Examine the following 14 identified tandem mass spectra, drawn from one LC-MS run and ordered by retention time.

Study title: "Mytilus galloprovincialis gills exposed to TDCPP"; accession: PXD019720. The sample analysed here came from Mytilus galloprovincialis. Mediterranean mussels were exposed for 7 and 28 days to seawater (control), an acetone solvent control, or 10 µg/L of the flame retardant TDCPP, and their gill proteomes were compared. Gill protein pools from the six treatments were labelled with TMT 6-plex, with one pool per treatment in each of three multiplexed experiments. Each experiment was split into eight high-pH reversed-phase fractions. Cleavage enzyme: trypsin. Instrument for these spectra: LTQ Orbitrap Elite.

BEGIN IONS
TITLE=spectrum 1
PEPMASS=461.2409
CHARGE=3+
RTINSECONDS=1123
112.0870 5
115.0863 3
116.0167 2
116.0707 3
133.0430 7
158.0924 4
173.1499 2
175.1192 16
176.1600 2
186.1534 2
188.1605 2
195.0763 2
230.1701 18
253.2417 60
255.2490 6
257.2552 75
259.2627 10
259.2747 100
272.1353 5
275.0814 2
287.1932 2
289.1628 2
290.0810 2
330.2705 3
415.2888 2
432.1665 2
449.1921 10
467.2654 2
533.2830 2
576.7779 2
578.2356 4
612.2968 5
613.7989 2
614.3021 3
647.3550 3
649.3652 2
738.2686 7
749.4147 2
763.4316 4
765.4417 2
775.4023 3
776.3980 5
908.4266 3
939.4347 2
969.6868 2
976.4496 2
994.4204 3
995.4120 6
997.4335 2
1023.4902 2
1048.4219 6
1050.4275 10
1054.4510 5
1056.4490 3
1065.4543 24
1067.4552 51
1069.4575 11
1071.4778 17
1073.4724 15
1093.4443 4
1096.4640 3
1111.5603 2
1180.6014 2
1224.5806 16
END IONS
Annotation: R-17 immonium 112.0870, C(cam) immonium 133.0430, y1-17 158.0924, y1 175.1192, tag ion 230.1701, y2-17 272.1353, b1 287.1932, y2 289.1628, y3-17 432.1665, y3 449.1921, b4^2 467.2654, y4 578.2356, y5 738.2686
Peptide call: [+229.1629]-GK[+229.1629]C[+57.0215]EC[+57.0215]NR
Probability: 0.90
Intensity explained: 14%; Order not shown by the fragments: none

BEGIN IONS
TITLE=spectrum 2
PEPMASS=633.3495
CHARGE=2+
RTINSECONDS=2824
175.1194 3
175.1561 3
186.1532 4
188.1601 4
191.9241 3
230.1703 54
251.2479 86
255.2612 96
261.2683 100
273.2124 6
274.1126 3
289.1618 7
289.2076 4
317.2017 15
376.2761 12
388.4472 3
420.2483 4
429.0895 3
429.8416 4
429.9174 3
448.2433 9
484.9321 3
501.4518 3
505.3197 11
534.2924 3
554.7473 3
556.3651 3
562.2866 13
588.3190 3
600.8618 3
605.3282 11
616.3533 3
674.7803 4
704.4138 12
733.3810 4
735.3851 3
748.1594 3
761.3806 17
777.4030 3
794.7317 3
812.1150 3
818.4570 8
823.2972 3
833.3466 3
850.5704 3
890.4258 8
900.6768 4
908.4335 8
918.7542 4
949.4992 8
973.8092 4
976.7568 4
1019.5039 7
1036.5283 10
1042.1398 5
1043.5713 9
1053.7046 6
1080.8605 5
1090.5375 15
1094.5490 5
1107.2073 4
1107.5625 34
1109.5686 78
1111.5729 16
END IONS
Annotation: tag ion 230.1703, a1 289.2076, b1 317.2017, y1 376.2761, a2 420.2483, b2 448.2433, y2 505.3197, a3 534.2924, b3 562.2866, y3-17 616.3533, y4 704.4138, b5 761.3806, y5 818.4570, b6 890.4258, y6 949.4992
Peptide call: [+229.1629]-SMNAQEK[+229.1629]
Probability: 0.95
Intensity explained: 23%; Order not shown by the fragments: A4-Q5

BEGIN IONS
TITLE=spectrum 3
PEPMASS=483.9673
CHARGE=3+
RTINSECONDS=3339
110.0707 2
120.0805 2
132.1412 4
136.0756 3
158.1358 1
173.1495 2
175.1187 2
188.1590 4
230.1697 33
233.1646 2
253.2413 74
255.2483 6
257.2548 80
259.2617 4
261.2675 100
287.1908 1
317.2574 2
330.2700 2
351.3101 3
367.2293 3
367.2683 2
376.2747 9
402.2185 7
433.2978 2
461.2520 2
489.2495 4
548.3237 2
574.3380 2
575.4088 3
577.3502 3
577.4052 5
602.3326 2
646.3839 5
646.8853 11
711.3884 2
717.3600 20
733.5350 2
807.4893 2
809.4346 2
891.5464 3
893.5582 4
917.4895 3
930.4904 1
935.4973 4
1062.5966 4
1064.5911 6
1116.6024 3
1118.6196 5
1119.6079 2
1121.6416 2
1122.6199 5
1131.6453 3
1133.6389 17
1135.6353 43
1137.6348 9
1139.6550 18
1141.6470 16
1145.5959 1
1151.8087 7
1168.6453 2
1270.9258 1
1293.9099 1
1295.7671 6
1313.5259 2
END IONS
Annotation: tag ion 230.1697, b1 287.1908, y2^2 367.2683, y1 376.2747, b2 402.2185, a3 461.2520, b3 489.2495, a4 574.3380, b4 602.3326, b5 717.3600, y2 733.5350
Peptide call: [+229.1629]-GDSIDK[+229.1629]K[+229.1629]
Probability: 0.90
Intensity explained: 14%; Order not shown by the fragments: none

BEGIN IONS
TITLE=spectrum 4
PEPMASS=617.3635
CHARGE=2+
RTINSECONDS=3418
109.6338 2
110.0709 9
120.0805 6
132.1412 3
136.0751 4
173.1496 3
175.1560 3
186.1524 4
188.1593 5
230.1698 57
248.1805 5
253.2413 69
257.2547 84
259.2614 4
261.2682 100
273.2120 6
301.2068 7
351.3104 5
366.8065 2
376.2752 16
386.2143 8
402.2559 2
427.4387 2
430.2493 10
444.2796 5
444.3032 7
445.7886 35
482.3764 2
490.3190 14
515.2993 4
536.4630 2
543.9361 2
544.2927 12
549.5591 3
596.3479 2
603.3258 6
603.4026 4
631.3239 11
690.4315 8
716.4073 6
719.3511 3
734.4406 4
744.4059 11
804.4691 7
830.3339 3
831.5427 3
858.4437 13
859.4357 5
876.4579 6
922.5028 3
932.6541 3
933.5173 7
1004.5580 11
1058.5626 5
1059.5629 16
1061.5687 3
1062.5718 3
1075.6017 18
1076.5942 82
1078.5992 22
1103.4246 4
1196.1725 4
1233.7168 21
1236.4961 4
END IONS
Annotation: tag ion 230.1698, a1 273.2120, b1 301.2068, y1 376.2752, a2 402.2559, b2 430.2493, y2 490.3190, b3 544.2927, a4 603.3258, y3 603.4026, b4 631.3239, y4 690.4315, b5 744.4059, y5 804.4691, b6 858.4437, y6 933.5173, precursor 1233.7168
Peptide call: [+229.1629]-AENSLNK[+229.1629]
Probability: 0.99
Intensity explained: 26%; Order not shown by the fragments: none

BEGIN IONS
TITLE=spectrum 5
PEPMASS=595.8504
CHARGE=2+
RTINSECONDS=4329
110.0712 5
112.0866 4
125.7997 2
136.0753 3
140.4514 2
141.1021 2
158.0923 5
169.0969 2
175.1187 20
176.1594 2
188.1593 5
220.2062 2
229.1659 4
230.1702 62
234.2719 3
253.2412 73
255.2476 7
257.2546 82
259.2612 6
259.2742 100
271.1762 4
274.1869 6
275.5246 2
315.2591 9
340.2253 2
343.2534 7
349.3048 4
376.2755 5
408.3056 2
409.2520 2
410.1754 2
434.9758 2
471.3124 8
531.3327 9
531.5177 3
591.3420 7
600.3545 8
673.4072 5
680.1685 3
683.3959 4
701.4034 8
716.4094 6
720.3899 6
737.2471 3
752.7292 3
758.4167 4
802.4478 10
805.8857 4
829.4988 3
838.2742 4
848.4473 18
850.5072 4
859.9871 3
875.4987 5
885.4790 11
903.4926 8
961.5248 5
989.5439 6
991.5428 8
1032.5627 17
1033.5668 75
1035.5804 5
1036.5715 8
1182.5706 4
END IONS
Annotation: R-17 immonium 112.0866, y1-17 158.0923, y1 175.1187, tag ion 230.1702, y2-17 271.1762, a1 315.2591, b1 343.2534, b2 471.3124, y5 591.3420, b3 600.3545, a4 673.4072, b4-18 683.3959, b4 701.4034, y6 720.3899, b5 802.4478, y7 848.4473, a6 875.4987, b6-18 885.4790, b6 903.4926
Peptide call: [+229.1629]-IQETTTLR
Probability: 0.99
Intensity explained: 29%; Order not shown by the fragments: none

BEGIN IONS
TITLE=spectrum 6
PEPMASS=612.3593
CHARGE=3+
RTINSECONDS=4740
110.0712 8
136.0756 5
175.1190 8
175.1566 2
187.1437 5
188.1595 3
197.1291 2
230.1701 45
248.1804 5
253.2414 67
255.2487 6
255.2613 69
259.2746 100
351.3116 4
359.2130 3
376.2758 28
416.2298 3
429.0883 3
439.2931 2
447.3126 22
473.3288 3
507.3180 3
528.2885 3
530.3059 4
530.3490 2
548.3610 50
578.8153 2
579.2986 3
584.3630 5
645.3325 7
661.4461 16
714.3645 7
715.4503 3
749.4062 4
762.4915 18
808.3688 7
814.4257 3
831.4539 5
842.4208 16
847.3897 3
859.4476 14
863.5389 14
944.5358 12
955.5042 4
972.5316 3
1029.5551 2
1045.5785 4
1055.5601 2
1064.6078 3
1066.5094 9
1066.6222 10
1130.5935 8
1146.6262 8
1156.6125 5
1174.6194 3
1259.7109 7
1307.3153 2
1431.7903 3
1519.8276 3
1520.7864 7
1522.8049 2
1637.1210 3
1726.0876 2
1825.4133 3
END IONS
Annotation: tag ion 230.1701, b1 359.2130, y1 376.2758, y2 447.3126, b7-18^2 528.2885, y3-18 530.3490, y3 548.3610, b8-18^2 578.8153, b8-17^2 579.2986, y4 661.4461, b4-17 714.3645, y5 762.4915, a5 831.4539, b5-17 842.4208, b5 859.4476, y6 863.5389, a6 944.5358, b6-17 955.5042, b6 972.5316, b7-18 1055.5601, a8 1146.6262, b8-18 1156.6125, b8 1174.6194
Peptide call: [+229.1629]-ERDTQITTITAK[+229.1629]
Probability: 0.99
Intensity explained: 41%; Order not shown by the fragments: R2-Q5

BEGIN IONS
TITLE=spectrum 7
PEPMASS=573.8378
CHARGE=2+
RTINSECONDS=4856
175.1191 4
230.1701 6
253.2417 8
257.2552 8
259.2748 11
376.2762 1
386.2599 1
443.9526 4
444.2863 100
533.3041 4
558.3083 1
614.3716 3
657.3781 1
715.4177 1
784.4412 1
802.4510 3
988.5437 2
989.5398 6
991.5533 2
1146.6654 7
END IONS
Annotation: y1 175.1191, tag ion 230.1701, b2 386.2599, y5 533.3041, b4 614.3716, b5 715.4177, b6-18 784.4412, b6 802.4510, precursor 1146.6654
Peptide call: [+229.1629]-GVLDTSVAR
Probability: 0.90
Intensity explained: 17%; Order not shown by the fragments: G1-V2, L3-D4, V7-A8

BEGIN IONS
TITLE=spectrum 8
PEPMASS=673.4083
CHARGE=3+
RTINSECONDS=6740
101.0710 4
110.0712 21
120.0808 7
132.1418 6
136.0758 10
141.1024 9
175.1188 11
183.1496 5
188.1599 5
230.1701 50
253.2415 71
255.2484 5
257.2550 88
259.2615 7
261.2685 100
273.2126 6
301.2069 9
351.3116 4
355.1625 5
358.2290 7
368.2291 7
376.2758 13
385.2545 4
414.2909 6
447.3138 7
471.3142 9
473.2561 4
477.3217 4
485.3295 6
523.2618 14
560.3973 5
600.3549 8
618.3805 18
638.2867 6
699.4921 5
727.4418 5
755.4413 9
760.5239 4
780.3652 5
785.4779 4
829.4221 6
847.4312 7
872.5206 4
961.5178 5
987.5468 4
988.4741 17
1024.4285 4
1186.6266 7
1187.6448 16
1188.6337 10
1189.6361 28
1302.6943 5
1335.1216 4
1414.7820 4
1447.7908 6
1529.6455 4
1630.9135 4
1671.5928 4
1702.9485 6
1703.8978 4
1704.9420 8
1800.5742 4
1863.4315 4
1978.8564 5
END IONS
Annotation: tag ion 230.1701, a1 273.2126, b1 301.2069, y1 376.2758, b2 414.2909, y2 447.3138, b3 485.3295, y3 560.3973, b4 600.3549, b8 988.4741
Peptide call: [+229.1629]-ALADEGSDIK[+229.1629]LAK[+229.1629]
Probability: 0.90
Intensity explained: 17%; Order not shown by the fragments: E5-D8, I9-K10

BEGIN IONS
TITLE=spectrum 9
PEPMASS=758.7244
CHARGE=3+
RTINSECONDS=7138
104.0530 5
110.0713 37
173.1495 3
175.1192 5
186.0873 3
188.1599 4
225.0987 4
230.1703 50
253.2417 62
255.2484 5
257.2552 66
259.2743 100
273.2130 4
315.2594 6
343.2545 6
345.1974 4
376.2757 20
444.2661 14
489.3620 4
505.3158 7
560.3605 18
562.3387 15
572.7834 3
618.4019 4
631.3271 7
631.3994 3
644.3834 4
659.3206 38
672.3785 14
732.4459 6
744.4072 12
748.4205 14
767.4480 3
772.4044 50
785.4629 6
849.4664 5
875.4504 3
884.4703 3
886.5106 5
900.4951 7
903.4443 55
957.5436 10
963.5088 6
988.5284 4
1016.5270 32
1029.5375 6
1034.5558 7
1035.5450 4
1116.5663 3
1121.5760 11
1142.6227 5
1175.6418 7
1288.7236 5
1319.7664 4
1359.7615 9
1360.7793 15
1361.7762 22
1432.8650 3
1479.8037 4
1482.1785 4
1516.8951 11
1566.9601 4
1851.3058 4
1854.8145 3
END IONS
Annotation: M immonium 104.0530, H immonium 110.0713, tag ion 230.1703, b1 345.1974, y1 376.2757, y2 505.3158, y3 562.3387, a4 631.3271, b4 659.3206, a5 744.4072, y4 748.4205, b5 772.4044, y5 849.4664, a6 875.4504, b6 903.4443, y6 963.5088, a7 988.5284, b7 1016.5270, y7 1034.5558, y8 1121.5760
Peptide call: [+229.1629]-DEGQLMIHSANTWGEK[+229.1629]
Probability: 0.99
Intensity explained: 44%; Order not shown by the fragments: E2-Q4

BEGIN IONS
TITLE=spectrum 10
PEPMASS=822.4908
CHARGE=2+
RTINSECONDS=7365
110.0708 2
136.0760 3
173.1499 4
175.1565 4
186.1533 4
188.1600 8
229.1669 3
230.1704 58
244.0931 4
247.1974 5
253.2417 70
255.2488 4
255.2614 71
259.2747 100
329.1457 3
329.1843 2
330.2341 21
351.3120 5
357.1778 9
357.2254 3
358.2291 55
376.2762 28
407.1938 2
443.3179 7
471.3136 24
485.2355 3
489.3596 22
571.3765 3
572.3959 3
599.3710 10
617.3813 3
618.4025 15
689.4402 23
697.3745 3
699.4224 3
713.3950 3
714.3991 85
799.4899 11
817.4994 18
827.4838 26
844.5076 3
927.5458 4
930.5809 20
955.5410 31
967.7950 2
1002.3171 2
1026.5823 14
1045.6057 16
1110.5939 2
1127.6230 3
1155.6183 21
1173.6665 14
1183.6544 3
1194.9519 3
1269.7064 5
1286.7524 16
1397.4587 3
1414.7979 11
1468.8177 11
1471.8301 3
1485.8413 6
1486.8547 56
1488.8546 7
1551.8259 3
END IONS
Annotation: tag ion 230.1704, QD internal 244.0931, QAE internal 329.1457, a1 330.2341, IQD internal 357.1778, b1 358.2291, y1 376.2762, a2 443.3179, b2 471.3136, QDIQ internal 485.2355, y2 489.3596, a3 571.3765, b3 599.3710, y3 618.4025, y4 689.4402, b4-17 697.3745, b4 714.3991, y5-18 799.4899, y5 817.4994, b5 827.4838, a6 927.5458, y6 930.5809, b6 955.5410, b7 1026.5823, y7 1045.6057, a8 1127.6230, b8 1155.6183, y8 1173.6665, y9 1286.7524
Peptide call: [+229.1629]-QIQDIQAEIK[+229.1629]
Probability: 0.99
Intensity explained: 57%; Order not shown by the fragments: none

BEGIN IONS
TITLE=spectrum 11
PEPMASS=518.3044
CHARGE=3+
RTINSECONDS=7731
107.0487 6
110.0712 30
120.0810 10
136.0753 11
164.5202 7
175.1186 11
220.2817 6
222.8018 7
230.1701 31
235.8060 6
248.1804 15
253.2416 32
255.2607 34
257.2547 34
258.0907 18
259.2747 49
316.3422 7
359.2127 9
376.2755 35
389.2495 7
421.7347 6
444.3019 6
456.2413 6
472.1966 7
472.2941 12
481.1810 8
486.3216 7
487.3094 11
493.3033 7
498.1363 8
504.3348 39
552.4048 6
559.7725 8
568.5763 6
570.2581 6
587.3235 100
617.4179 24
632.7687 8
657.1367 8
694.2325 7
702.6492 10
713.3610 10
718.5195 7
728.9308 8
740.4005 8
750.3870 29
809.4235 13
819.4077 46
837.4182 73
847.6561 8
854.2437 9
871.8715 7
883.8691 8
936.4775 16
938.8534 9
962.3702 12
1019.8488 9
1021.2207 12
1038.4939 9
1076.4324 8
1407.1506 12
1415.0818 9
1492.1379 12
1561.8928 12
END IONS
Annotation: Y immonium 136.0753, tag ion 230.1701, b1 359.2127, y1 376.2755, a2 444.3019, b2 472.2941, y2-18 486.3216, y2-17 487.3094, y2 504.3348, b3 587.3235, y3 617.4179, b4 750.3870, a5 809.4235, b5-18 819.4077, b5 837.4182
Peptide call: [+229.1629]-ELDYSVIQK[+229.1629]
Probability: 0.99
Intensity explained: 44%; Order not shown by the fragments: none

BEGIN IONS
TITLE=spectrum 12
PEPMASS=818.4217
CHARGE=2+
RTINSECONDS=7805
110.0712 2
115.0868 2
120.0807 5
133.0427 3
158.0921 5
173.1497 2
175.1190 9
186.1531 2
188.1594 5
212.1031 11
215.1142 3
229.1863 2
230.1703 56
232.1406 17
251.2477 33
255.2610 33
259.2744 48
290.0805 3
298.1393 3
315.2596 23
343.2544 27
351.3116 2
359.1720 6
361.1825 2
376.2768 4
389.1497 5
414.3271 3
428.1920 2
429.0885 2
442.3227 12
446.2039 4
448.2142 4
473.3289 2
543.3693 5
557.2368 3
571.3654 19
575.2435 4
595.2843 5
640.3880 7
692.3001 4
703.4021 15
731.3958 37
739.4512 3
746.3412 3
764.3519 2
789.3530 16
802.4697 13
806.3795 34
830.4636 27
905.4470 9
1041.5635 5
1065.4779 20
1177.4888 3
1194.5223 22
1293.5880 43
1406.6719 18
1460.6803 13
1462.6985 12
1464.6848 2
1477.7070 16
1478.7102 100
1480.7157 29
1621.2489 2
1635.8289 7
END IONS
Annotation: F immonium 120.0807, C(cam) immonium 133.0427, y1-17 158.0921, y1 175.1190, PN internal 212.1031, y2-17 215.1142, tag ion 230.1703, y2 232.1406, EC[+57.0215] internal 290.0805, a1 315.2596, b1 343.2544, PNF internal 359.1720, y3 361.1825, VEC[+57.0215] internal 389.1497, a2 414.3271, b2 442.3227, PNFS internal 446.2039, y4 448.2142, a3 543.3693, b3 571.3654, PNFSE internal 575.2435, y5 595.2843, y6-17 692.3001, a4 703.4021, b4 731.3958, y7-17 789.3530, a5 802.4697, y7 806.3795, b5 830.4636, y8 905.4470, b7 1041.5635, y9 1065.4779, y10-17 1177.4888, y10 1194.5223, y11 1293.5880, precursor 1635.8289
Peptide call: [+229.1629]-IVEC[+57.0215]VPNFSEGR
Probability: 0.99
Intensity explained: 58%; Order not shown by the fragments: P6-N7

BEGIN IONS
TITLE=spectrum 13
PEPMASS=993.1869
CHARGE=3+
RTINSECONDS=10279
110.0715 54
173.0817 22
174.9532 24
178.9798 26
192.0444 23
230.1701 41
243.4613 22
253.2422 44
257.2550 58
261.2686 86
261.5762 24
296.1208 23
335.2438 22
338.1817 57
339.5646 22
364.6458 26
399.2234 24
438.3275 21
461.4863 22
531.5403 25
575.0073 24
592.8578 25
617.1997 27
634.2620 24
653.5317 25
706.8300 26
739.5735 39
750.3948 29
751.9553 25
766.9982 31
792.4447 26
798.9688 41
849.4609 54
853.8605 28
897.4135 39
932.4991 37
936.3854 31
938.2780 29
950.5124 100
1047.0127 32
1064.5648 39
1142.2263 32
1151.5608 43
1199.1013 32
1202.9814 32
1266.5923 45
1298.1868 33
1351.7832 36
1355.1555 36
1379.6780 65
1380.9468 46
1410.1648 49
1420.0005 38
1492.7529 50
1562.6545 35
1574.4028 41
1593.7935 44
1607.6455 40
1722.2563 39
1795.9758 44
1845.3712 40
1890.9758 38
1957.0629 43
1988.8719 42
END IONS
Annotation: H immonium 110.0715, tag ion 230.1701, y2 338.1817, PSLT internal 399.2234, b5 750.3948, b6 849.4609, b7-18 932.4991, b7 950.5124, y10 1151.5608, y11 1266.5923, y12 1379.6780, y13 1492.7529, y14 1593.7935, y17 1890.9758
Peptide call: [+229.1629]-YQGATVTHPSLTILDLQASDIADYR
Probability: 0.90
Intensity explained: 29%; Order not shown by the fragments: Y1-T5, P9-L11, L16-D23, Y24-R25

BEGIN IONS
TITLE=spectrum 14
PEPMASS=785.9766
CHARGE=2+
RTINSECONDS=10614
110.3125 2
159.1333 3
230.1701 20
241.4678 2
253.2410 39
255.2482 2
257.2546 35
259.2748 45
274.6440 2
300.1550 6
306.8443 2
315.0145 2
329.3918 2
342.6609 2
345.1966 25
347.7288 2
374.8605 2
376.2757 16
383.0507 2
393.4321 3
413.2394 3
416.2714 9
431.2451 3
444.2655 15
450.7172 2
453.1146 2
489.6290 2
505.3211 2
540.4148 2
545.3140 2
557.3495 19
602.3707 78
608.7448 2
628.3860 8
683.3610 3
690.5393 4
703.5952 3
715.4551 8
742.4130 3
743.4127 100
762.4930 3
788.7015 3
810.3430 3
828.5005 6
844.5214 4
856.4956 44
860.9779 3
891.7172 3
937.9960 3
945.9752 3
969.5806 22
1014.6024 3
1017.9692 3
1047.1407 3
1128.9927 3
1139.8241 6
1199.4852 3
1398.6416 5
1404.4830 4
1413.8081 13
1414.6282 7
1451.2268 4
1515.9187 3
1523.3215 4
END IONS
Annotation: tag ion 230.1701, LAD internal 300.1550, b1 345.1966, y1 376.2757, LADL internal 413.2394, a2 416.2714, b2 444.2655, y2 505.3211, b3 557.3495, y3 602.3707, b4 628.3860, y4 715.4551, b5 743.4127, a6 828.5005, b6 856.4956, b7 969.5806, y7 1014.6024
Peptide call: [+229.1629]-DVLADLIPEK[+229.1629]
Probability: 0.99
Intensity explained: 60%; Order not shown by the fragments: none